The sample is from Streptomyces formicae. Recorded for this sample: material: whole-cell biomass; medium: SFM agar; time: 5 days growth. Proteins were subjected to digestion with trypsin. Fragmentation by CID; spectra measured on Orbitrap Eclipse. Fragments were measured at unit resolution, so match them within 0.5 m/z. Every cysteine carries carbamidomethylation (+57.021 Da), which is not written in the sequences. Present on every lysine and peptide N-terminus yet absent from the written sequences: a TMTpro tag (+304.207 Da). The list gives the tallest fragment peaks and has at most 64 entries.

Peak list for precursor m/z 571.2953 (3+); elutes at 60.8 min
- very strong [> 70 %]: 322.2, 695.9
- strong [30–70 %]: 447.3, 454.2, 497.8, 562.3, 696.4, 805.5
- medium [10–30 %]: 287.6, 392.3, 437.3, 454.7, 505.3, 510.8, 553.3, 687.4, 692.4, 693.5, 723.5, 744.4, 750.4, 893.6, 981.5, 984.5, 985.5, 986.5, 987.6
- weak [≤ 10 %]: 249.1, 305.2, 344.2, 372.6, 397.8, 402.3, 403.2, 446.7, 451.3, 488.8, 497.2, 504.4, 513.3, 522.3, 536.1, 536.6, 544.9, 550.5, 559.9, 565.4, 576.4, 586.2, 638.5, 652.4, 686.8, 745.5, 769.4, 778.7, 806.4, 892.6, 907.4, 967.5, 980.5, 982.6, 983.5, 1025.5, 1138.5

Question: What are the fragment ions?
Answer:
322.2: y2
437.3: y3
287.6: y4 2+
687.4: y5
344.2: y5 2+
744.4: y6
249.1: y6 3+
907.4: y7
454.2: y7 2+
505.3: b2
576.4: b3
805.5: b5
1025.5: b7
513.3: b7 2+
1138.5: b8
638.5: b9 2+
695.9: b10 2+
769.4: b11 2+
305.2: y2-NH3
559.9: y9-H2O 2+
504.4: b7-H2O 2+
686.8: b10-H2O 2+
745.5: y6 13C
806.4: b5 13C

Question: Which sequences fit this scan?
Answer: TVANDYGLHDFR, 0.99

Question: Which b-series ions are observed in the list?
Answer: b2, b3, b5, b7, b8, b9, b10 and b11.

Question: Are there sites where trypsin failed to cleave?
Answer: The peptide contains none.

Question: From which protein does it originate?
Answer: 2-hydroxyhepta-2,4-diene-1,7-dioate isomerase (KY5_2588c, A0A291Q7V5), residues 131 to 142.